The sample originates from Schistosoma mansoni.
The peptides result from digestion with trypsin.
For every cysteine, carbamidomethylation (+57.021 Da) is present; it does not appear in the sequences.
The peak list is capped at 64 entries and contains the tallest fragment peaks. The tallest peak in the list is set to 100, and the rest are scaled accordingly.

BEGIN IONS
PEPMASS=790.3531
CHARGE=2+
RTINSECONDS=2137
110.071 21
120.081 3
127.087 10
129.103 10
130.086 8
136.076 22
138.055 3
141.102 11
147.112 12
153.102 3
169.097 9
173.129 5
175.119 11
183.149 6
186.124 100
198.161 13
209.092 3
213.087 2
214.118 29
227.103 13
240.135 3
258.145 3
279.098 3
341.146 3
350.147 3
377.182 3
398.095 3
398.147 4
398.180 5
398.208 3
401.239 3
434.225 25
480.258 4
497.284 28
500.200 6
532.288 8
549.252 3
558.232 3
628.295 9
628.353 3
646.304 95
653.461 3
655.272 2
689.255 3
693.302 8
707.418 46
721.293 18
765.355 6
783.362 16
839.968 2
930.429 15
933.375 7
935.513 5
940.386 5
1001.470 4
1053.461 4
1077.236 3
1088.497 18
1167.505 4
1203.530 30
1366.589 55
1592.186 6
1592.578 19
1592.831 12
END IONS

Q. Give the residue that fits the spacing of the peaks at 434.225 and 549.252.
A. Observed difference: 115.027. Matching residue: aspartate (D). Residue mass: 115.027.

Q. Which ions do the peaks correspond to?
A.
186.124 a2+
646.304 y6+
1366.589 y12+
1203.530 y11+
214.118 b2+
434.225 y4+
136.076 Imm-Y
110.071 Imm-H
1088.497 y10+
783.362 y7+
930.429 y8+
147.112 y1+
129.103 y1-H2O+
628.295 y6-H2O+
130.086 y1-NH3+
500.200 internal-PDTGE
765.355 y7-H2O+
1001.470 y9+
120.081 Imm-F
377.182 b3+
279.098 internal-YD
258.145 y2-H2O+
549.252 y5+
350.147 internal-HPD
213.087 internal-PD

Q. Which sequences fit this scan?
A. NVYDSAFHPDTGEK (confidence 99%)

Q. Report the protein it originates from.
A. Sidoreflexin (A0A5K4EZF7), residues 78 to 91.

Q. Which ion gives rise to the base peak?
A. The peak at m/z 186.124 belongs to a2+, i.e. the first 2 residues (NV), charge 1+, minus CO.

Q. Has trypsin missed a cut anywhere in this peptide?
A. Zero missed sites.

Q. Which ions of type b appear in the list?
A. b2 and b3.